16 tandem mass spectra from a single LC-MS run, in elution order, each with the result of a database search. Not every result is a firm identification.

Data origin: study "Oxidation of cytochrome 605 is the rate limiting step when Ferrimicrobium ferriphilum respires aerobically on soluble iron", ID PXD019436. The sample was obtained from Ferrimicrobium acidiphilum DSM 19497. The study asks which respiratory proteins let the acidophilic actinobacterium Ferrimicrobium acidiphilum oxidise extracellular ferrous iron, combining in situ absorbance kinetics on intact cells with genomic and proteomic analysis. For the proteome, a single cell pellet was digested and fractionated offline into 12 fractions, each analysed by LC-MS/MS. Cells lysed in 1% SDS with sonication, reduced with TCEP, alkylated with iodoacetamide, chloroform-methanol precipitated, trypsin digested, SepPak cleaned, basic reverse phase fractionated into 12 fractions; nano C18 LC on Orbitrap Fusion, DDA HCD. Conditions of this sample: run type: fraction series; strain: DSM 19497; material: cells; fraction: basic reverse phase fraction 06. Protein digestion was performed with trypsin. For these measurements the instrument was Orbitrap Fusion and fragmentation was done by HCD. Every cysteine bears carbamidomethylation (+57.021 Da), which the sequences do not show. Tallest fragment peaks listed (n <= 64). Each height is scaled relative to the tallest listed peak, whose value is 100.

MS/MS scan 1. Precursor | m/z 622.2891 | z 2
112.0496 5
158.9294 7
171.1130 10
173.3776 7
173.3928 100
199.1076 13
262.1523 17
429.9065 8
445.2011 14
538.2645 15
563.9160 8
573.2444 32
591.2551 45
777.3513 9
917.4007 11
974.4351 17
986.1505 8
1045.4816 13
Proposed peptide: TPAGPNPW[Dioxidation]ESR 0.85
Taxon: Ferrimicrobium acidiphilum
Measured neutral mass: 1242.564 Da
Peak identities:
112.0496 5 ?
158.9294 7 ?
171.1130 10 a2
173.3776 7 ?
173.3928 100 ?
199.1076 13 b2
262.1523 17 y2
429.9065 8 ?
445.2011 14 ?
538.2645 15 b6
563.9160 8 ?
573.2444 32 ?
591.2551 45 y4-H2O
777.3513 9 ?
917.4007 11 y7
974.4351 17 y8
986.1505 8 ?
1045.4816 13 y9

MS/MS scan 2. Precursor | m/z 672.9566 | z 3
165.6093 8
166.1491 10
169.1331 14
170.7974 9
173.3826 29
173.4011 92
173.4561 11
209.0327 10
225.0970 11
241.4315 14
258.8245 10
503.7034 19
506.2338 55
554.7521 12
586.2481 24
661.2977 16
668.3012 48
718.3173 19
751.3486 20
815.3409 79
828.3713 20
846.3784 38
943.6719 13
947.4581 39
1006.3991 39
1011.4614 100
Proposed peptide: SHSFTTGQCPVM[Oxidation]SYNRE 0.90
Taxon: Ferrimicrobium acidiphilum
Measured neutral mass: 2015.848 Da
Peak identities:
165.6093 8 ?
166.1491 10 ?
169.1331 14 ?
170.7974 9 ?
173.3826 29 ?
173.4011 92 ?
173.4561 11 ?
209.0327 10 ?
225.0970 11 b2
241.4315 14 ?
258.8245 10 ?
503.7034 19 b9++
506.2338 55 y8++
554.7521 12 ?
586.2481 24 y9++
661.2977 16 b6
668.3012 48 y5
718.3173 19 b7
751.3486 20 ?
815.3409 79 y6
828.3713 20 b8-H2O
846.3784 38 b8
943.6719 13 ?
947.4581 39 y8-CH4SO
1006.3991 39 b9
1011.4614 100 y8

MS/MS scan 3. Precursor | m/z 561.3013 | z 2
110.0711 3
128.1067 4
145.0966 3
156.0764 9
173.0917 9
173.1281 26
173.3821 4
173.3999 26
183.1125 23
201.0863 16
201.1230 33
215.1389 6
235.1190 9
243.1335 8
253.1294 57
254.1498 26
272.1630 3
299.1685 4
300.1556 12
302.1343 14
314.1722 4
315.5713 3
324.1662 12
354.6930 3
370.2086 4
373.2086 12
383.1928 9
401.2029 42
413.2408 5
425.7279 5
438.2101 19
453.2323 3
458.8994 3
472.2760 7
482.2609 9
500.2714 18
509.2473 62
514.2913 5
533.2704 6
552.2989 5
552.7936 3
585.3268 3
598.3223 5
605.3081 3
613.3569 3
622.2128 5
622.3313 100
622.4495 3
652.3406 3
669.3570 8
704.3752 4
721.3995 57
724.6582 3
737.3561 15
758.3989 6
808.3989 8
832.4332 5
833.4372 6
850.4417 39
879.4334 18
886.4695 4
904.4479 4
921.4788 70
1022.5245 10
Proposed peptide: VTAEVIANAPH 0.99
Taxon: Ferrimicrobium acidiphilum
Measured neutral mass: 1120.588 Da
Peak identities:
110.0711 3 imm(H)
128.1067 4 ?
145.0966 3 internal-TA-CO
156.0764 9 y1
173.0917 9 internal-TA
173.1281 26 a2
173.3821 4 ?
173.3999 26 ?
183.1125 23 b2-H2O
201.0863 16 internal-AE
201.1230 33 b2
215.1389 6 ?
235.1190 9 y2-H2O
243.1335 8 ?
253.1294 57 y2
254.1498 26 b3-H2O
272.1630 3 b3
299.1685 4 ?
300.1556 12 internal-AEV
302.1343 14 internal-TAE
314.1722 4 ?
315.5713 3 ?
324.1662 12 y3
354.6930 3 ?
370.2086 4 internal-IANA
373.2086 12 a4
383.1928 9 b4-H2O
401.2029 42 b4
413.2408 5 internal-AEVI
425.7279 5 y8++
438.2101 19 y4
453.2323 3 ?
458.8994 3 ?
472.2760 7 a5
482.2609 9 b5-H2O
500.2714 18 b5
509.2473 62 y5
514.2913 5 ?
533.2704 6 ?
552.2989 5 prec-H2O++
552.7936 3 prec-NH3++
585.3268 3 ?
598.3223 5 ?
605.3081 3 y6-NH3
613.3569 3 b6
622.2128 5 ?
622.3313 100 y6
622.4495 3 ?
652.3406 3 ?
669.3570 8 ?
704.3752 4 y7-NH3
721.3995 57 y7
724.6582 3 ?
737.3561 15 ?
758.3989 6 ?
808.3989 8 ?
832.4332 5 y8-H2O
833.4372 6 ?
850.4417 39 y8
879.4334 18 ?
886.4695 4 ?
904.4479 4 y9-NH3
921.4788 70 y9
1022.5245 10 y10

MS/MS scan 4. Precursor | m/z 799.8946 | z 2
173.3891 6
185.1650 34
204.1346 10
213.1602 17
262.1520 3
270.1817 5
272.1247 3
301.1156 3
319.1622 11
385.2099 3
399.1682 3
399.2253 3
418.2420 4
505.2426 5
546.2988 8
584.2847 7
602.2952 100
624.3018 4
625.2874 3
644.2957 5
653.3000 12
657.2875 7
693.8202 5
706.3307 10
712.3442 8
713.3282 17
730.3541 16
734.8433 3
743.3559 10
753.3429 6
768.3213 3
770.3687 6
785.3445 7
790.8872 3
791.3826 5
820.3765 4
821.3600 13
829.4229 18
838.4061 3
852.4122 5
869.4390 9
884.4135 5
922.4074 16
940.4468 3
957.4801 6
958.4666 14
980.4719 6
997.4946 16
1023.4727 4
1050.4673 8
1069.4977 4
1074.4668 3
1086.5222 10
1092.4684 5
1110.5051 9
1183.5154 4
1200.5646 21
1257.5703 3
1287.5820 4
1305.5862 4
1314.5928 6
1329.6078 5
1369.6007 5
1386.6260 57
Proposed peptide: IVGENQ[Deamidated]QVQPWDGK 0.55 / IVGENQQ[Deamidated]VQPWDGK 0.45
Taxon: Ferrimicrobium acidiphilum
Measured neutral mass: 1597.775 Da
Peak identities under the best match:
173.3891 6 ?
185.1650 34 a2
204.1346 10 y2
213.1602 17 b2
262.1520 3 ?
270.1817 5 b3
272.1247 3 ?
301.1156 3 internal-GEN
319.1622 11 y3
385.2099 3 ?
399.1682 3 internal-PWD
399.2253 3 b4
418.2420 4 ?
505.2426 5 y4
546.2988 8 ?
584.2847 7 y5-H2O
602.2952 100 y5
624.3018 4 b6-H2O
625.2874 3 b6-NH3
644.2957 5 ?
653.3000 12 ?
657.2875 7 ?
693.8202 5 y12++
706.3307 10 ?
712.3442 8 y6-H2O
713.3282 17 y6-NH3
730.3541 16 y6
734.8433 3 y13-NH3++
743.3559 10 y13++
753.3429 6 b7-NH3
768.3213 3 ?
770.3687 6 b7
785.3445 7 ?
790.8872 3 prec-H2O++
791.3826 5 prec-NH3++
820.3765 4 ?
821.3600 13 ?
829.4229 18 y7
838.4061 3 ?
852.4122 5 b8-NH3
869.4390 9 b8
884.4135 5 ?
922.4074 16 ?
940.4468 3 y8-NH3
957.4801 6 y8
958.4666 14 ?
980.4719 6 b9-NH3
997.4946 16 b9
1023.4727 4 ?
1050.4673 8 ?
1069.4977 4 y9-NH3
1074.4668 3 ?
1086.5222 10 y9
1092.4684 5 ?
1110.5051 9 ?
1183.5154 4 ?
1200.5646 21 y10
1257.5703 3 ?
1287.5820 4 ?
1305.5862 4 ?
1314.5928 6 ?
1329.6078 5 y11
1369.6007 5 y12-NH3
1386.6260 57 y12

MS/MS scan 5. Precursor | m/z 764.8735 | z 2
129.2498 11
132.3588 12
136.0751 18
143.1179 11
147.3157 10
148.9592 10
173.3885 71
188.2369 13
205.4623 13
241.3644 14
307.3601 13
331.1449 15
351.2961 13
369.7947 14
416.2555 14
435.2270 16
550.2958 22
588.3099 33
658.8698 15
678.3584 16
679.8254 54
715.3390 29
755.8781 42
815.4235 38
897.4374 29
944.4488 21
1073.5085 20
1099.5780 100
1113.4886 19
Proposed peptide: VAGLDQ[Deamidated]EHFDGIAR 0.98
Taxon: Ferrimicrobium acidiphilum
Measured neutral mass: 1527.732 Da
Peak identities:
129.2498 11 ?
132.3588 12 ?
136.0751 18 ?
143.1179 11 a2
147.3157 10 ?
148.9592 10 ?
173.3885 71 ?
188.2369 13 ?
205.4623 13 ?
241.3644 14 ?
307.3601 13 ?
331.1449 15 ?
351.2961 13 ?
369.7947 14 ?
416.2555 14 y4
435.2270 16 ?
550.2958 22 ?
588.3099 33 ?
658.8698 15 ?
678.3584 16 y6
679.8254 54 y12++
715.3390 29 y13++
755.8781 42 prec-H2O++
815.4235 38 y7
897.4374 29 ?
944.4488 21 y8
1073.5085 20 y9
1099.5780 100 ?
1113.4886 19 b10

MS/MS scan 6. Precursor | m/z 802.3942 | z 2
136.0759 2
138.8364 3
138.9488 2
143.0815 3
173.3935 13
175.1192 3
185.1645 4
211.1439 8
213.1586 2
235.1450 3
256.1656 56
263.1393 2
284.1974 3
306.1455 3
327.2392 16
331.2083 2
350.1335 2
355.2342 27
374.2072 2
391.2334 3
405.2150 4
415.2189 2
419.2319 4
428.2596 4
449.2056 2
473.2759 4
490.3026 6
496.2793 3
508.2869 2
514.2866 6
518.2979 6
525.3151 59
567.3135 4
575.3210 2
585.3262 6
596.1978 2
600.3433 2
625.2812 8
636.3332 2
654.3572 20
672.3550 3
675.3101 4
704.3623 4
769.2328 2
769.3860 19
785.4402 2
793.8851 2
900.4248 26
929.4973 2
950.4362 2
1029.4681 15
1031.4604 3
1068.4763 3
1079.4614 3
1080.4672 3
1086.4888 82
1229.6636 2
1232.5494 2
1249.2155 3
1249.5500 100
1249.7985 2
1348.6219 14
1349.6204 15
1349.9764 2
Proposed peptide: AALVYGQ[Deamidated]MDEPPGVR 0.99
Taxon: Ferrimicrobium acidiphilum
Measured neutral mass: 1602.774 Da
Peak identities:
136.0759 2 imm(Y)
138.8364 3 ?
138.9488 2 ?
143.0815 3 b2
173.3935 13 ?
175.1192 3 y1
185.1645 4 internal-LV-CO
211.1439 8 ?
213.1586 2 internal-LV
235.1450 3 internal-VY-CO
256.1656 56 b3
263.1393 2 internal-VY
284.1974 3 internal-ALV
306.1455 3 ?
327.2392 16 a4
331.2083 2 y3
350.1335 2 internal-YGQ[Deamidated]
355.2342 27 b4
374.2072 2 ?
391.2334 3 ?
405.2150 4 ?
415.2189 2 ?
419.2319 4 ?
428.2596 4 y4
449.2056 2 internal-VYGQ[Deamidated]
473.2759 4 ?
490.3026 6 a5
496.2793 3 ?
508.2869 2 y5-NH3
514.2866 6 ?
518.2979 6 b5
525.3151 59 y5
567.3135 4 ?
575.3210 2 b6
585.3262 6 ?
596.1978 2 ?
600.3433 2 ?
625.2812 8 y11++
636.3332 2 ?
654.3572 20 y6
672.3550 3 ?
675.3101 4 ?
704.3623 4 b7
769.2328 2 ?
769.3860 19 y7
785.4402 2 ?
793.8851 2 prec-NH3++
900.4248 26 y8
929.4973 2 ?
950.4362 2 b9
1029.4681 15 y9
1031.4604 3 ?
1068.4763 3 y10-H2O
1079.4614 3 ?
1080.4672 3 ?
1086.4888 82 y10
1229.6636 2 ?
1232.5494 2 ?
1249.2155 3 ?
1249.5500 100 y11
1249.7985 2 ?
1348.6219 14 y12
1349.6204 15 y12 isotope
1349.9764 2 ?

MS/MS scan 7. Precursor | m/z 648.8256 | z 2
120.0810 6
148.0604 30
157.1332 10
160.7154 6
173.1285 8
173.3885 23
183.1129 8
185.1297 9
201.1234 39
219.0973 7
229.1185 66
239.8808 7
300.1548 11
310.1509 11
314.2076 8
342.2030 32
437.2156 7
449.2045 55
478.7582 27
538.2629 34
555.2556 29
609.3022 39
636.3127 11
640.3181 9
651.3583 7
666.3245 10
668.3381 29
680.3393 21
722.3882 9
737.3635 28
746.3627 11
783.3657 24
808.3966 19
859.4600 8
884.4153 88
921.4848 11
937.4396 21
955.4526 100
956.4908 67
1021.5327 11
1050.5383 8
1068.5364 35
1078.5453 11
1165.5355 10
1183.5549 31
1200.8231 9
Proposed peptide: LDIATDLHAAGAE 0.99
Taxon: Ferrimicrobium acidiphilum
Measured neutral mass: 1295.637 Da
Peak identities:
120.0810 6 ?
148.0604 30 y1
157.1332 10 internal-IA-CO
160.7154 6 ?
173.1285 8 ?
173.3885 23 ?
183.1129 8 ?
185.1297 9 internal-IA
201.1234 39 a2
219.0973 7 y2
229.1185 66 b2
239.8808 7 ?
300.1548 11 internal-DIA
310.1509 11 ?
314.2076 8 a3
342.2030 32 b3
437.2156 7 internal-DLHA
449.2045 55 ?
478.7582 27 ?
538.2629 34 ?
555.2556 29 y6
609.3022 39 ?
636.3127 11 ?
640.3181 9 prec-NH3++
651.3583 7 ?
666.3245 10 ?
668.3381 29 y7
680.3393 21 ?
722.3882 9 ?
737.3635 28 ?
746.3627 11 ?
783.3657 24 y8
808.3966 19 ?
859.4600 8 ?
884.4153 88 y9
921.4848 11 ?
937.4396 21 y10-H2O
955.4526 100 y10
956.4908 67 ?
1021.5327 11 b10
1050.5383 8 y11-H2O
1068.5364 35 y11
1078.5453 11 b11
1165.5355 10 y12-H2O
1183.5549 31 y12
1200.8231 9 ?

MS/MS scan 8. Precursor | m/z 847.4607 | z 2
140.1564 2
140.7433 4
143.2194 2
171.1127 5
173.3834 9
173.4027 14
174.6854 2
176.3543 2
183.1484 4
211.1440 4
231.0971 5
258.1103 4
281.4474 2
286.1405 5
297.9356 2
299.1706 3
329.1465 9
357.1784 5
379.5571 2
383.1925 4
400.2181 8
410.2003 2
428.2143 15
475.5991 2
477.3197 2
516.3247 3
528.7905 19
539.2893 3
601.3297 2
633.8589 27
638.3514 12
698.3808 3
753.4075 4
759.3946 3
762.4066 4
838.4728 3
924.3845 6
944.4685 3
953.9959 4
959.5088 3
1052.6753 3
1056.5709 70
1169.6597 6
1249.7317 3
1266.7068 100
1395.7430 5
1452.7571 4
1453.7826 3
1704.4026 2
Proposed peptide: VAAGEPLPLSQDQ[Deamidated]IVR 0.50 / VAAGEPLPLSQ[Deamidated]DQIVR 0.45
Taxon: Ferrimicrobium acidiphilum
Measured neutral mass: 1692.907 Da
Peak identities under the best match:
140.1564 2 ?
140.7433 4 ?
143.2194 2 ?
171.1127 5 b2
173.3834 9 ?
173.4027 14 ?
174.6854 2 ?
176.3543 2 ?
183.1484 4 internal-PL-CO
211.1440 4 internal-PL
231.0971 5 ?
258.1103 4 internal-AGE
281.4474 2 ?
286.1405 5 ?
297.9356 2 ?
299.1706 3 b4
329.1465 9 internal-AAGE
357.1784 5 ?
379.5571 2 ?
383.1925 4 ?
400.2181 8 a5
410.2003 2 b5-H2O
428.2143 15 b5
475.5991 2 ?
477.3197 2 ?
516.3247 3 ?
528.7905 19 y9++
539.2893 3 ?
601.3297 2 ?
633.8589 27 y11++
638.3514 12 b7
698.3808 3 y12++
753.4075 4 y14-H2O++
759.3946 3 y6
762.4066 4 y14++
838.4728 3 ?
924.3845 6 ?
944.4685 3 ?
953.9959 4 ?
959.5088 3 y8
1052.6753 3 ?
1056.5709 70 y9
1169.6597 6 y10
1249.7317 3 ?
1266.7068 100 y11
1395.7430 5 y12
1452.7571 4 y13
1453.7826 3 ?
1704.4026 2 ?

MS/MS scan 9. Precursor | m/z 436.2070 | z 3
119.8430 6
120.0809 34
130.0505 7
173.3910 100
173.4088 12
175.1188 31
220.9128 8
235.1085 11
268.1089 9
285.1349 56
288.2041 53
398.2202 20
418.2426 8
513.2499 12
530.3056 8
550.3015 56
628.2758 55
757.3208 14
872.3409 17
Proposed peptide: FHIDDEDFLR 0.99
Taxon: Ferrimicrobium acidiphilum
Measured neutral mass: 1305.599 Da
Peak identities:
119.8430 6 ?
120.0809 34 imm(F)
130.0505 7 ?
173.3910 100 ?
173.4088 12 ?
175.1188 31 y1
220.9128 8 ?
235.1085 11 ?
268.1089 9 ?
285.1349 56 b2
288.2041 53 y2
398.2202 20 b3
418.2426 8 y3-NH3
513.2499 12 b4
530.3056 8 ?
550.3015 56 y4
628.2758 55 b5
757.3208 14 b6
872.3409 17 b7

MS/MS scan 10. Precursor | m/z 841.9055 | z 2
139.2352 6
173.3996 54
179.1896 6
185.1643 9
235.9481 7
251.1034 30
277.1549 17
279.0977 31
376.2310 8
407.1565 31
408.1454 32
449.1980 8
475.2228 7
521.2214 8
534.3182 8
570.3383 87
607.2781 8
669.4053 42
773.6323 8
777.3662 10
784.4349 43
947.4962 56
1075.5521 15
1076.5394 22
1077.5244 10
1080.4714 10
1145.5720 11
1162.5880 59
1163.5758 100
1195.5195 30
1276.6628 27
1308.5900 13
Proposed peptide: DYQISQ[Deamidated]YDVPINAR 0.90
Taxon: Ferrimicrobium acidiphilum
Measured neutral mass: 1681.796 Da
Peak identities:
139.2352 6 ?
173.3996 54 ?
179.1896 6 ?
185.1643 9 ?
235.9481 7 ?
251.1034 30 a2
277.1549 17 ?
279.0977 31 b2
376.2310 8 ?
407.1565 31 b3
408.1454 32 ?
449.1980 8 ?
475.2228 7 internal-YDVP
521.2214 8 ?
534.3182 8 ?
570.3383 87 y5
607.2781 8 b5
669.4053 42 y6
773.6323 8 ?
777.3662 10 ?
784.4349 43 y7
947.4962 56 y8
1075.5521 15 ?
1076.5394 22 y9
1077.5244 10 ?
1080.4714 10 ?
1145.5720 11 y10-H2O
1162.5880 59 ?
1163.5758 100 y10
1195.5195 30 ?
1276.6628 27 y11
1308.5900 13 ?

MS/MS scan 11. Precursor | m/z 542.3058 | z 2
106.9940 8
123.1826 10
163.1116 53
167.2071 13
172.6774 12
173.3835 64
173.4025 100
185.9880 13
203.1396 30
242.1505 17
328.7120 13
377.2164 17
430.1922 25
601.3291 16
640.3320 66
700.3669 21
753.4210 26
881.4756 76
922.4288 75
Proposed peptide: DKDAPILQIA 0.85
Taxon: Ferrimicrobium acidiphilum
Measured neutral mass: 1082.597 Da
Peak identities:
106.9940 8 ?
123.1826 10 ?
163.1116 53 ?
167.2071 13 ?
172.6774 12 ?
173.3835 64 ?
173.4025 100 ?
185.9880 13 ?
203.1396 30 y2
242.1505 17 ?
328.7120 13 ?
377.2164 17 b7++
430.1922 25 b4
601.3291 16 ?
640.3320 66 b6
700.3669 21 ?
753.4210 26 b7
881.4756 76 b8
922.4288 75 ?

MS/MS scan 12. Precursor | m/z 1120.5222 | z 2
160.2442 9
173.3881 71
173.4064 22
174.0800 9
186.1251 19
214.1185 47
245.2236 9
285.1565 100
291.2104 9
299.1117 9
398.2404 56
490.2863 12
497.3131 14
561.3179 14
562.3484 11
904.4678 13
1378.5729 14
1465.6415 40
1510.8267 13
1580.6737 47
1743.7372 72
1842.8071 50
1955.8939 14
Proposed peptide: NVAIVYDSN[Ammonia-loss]DFDQSQAETLK 0.35
Measured neutral mass: 2239.030 Da
Peak identities:
160.2442 9 ?
173.3881 71 ?
173.4064 22 ?
174.0800 9 ?
186.1251 19 a2
214.1185 47 b2
245.2236 9 ?
285.1565 100 b3
291.2104 9 ?
299.1117 9 ?
398.2404 56 b4
490.2863 12 y4
497.3131 14 b5
561.3179 14 y5
562.3484 11 ?
904.4678 13 y8
1378.5729 14 ?
1465.6415 40 y13
1510.8267 13 ?
1580.6737 47 y14
1743.7372 72 y15
1842.8071 50 y16
1955.8939 14 y17

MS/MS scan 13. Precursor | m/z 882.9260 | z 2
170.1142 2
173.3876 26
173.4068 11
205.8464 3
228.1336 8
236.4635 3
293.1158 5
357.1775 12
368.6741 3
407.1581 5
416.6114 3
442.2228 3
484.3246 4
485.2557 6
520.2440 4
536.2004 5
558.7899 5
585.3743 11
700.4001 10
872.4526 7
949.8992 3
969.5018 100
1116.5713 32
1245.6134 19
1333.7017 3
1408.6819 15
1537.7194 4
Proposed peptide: LNEYEFPGDDTPIVR 0.99
Taxon: Ferrimicrobium acidiphilum
Measured neutral mass: 1763.837 Da
Peak identities:
170.1142 2 ?
173.3876 26 ?
173.4068 11 ?
205.8464 3 ?
228.1336 8 b2
236.4635 3 ?
293.1158 5 internal-EY
357.1775 12 b3
368.6741 3 ?
407.1581 5 internal-NEY
416.6114 3 ?
442.2228 3 ?
484.3246 4 y4
485.2557 6 y9++
520.2440 4 b4
536.2004 5 internal-NEYE
558.7899 5 y10++
585.3743 11 y5
700.4001 10 y6
872.4526 7 y8
949.8992 3 ?
969.5018 100 y9
1116.5713 32 y10
1245.6134 19 y11
1333.7017 3 ?
1408.6819 15 y12
1537.7194 4 y13

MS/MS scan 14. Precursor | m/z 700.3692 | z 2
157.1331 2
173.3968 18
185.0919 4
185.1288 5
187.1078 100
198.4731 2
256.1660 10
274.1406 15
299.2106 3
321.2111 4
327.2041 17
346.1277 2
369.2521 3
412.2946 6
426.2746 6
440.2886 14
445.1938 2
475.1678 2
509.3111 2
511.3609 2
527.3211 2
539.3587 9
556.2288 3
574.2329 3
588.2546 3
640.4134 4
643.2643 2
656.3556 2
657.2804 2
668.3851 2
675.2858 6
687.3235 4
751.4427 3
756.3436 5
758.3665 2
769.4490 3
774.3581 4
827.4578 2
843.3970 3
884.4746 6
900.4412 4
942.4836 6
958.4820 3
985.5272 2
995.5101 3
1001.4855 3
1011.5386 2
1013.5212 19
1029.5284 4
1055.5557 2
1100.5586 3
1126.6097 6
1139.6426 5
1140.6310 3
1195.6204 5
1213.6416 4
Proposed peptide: ALAAIVTEDELSPA 0.99
Taxon: Ferrimicrobium acidiphilum
Measured neutral mass: 1398.724 Da
Peak identities:
157.1331 2 a2
173.3968 18 ?
185.0919 4 internal-SP
185.1288 5 b2
187.1078 100 y2
198.4731 2 ?
256.1660 10 b3
274.1406 15 y3
299.2106 3 a4
321.2111 4 ?
327.2041 17 b4
346.1277 2 internal-TED
369.2521 3 internal-LAAI
412.2946 6 a5
426.2746 6 ?
440.2886 14 b5
445.1938 2 internal-VTED
475.1678 2 internal-TEDE
509.3111 2 ?
511.3609 2 a6
527.3211 2 ?
539.3587 9 b6
556.2288 3 ?
574.2329 3 ?
588.2546 3 ?
640.4134 4 b7
643.2643 2 ?
656.3556 2 ?
657.2804 2 ?
668.3851 2 ?
675.2858 6 ?
687.3235 4 ?
751.4427 3 b8-H2O
756.3436 5 ?
758.3665 2 ?
769.4490 3 b8
774.3581 4 ?
827.4578 2 ?
843.3970 3 ?
884.4746 6 b9
900.4412 4 ?
942.4836 6 ?
958.4820 3 ?
985.5272 2 a10
995.5101 3 b10-H2O
1001.4855 3 ?
1011.5386 2 ?
1013.5212 19 b10
1029.5284 4 ?
1055.5557 2 ?
1100.5586 3 ?
1126.6097 6 b11
1139.6426 5 ?
1140.6310 3 ?
1195.6204 5 b12-H2O
1213.6416 4 b12

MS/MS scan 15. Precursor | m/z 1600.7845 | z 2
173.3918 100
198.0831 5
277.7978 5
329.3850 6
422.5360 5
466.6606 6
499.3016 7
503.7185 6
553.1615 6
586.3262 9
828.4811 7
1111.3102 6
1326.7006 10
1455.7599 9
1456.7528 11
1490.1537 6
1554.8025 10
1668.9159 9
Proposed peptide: EAVEDAVQENYEGVIVEN[Deamidated]GLDVIQSPNLR 0.40 / EAVEDAVQENYEGVIVENGLDVIQ[Deamidated]SPNLR 0.15
Measured neutral mass: 3199.554 Da
Peak identities under the best match:
173.3918 100 ?
198.0831 5 ?
277.7978 5 ?
329.3850 6 ?
422.5360 5 ?
466.6606 6 ?
499.3016 7 y4
503.7185 6 ?
553.1615 6 ?
586.3262 9 y5
828.4811 7 ?
1111.3102 6 ?
1326.7006 10 y12
1455.7599 9 y13
1456.7528 11 y13 isotope
1490.1537 6 ?
1554.8025 10 y14
1668.9159 9 ?

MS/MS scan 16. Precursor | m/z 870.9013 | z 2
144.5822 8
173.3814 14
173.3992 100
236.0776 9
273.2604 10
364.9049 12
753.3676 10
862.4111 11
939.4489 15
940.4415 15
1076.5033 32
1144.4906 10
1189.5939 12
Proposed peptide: GTFN[Deamidated]MIHWAASYWR 0.90
Taxon: Ferrimicrobium acidiphilum
Measured neutral mass: 1739.788 Da
Peak identities:
144.5822 8 ?
173.3814 14 ?
173.3992 100 ?
236.0776 9 ?
273.2604 10 ?
364.9049 12 ?
753.3676 10 y6
862.4111 11 ?
939.4489 15 y7
940.4415 15 ?
1076.5033 32 y8
1144.4906 10 ?
1189.5939 12 y9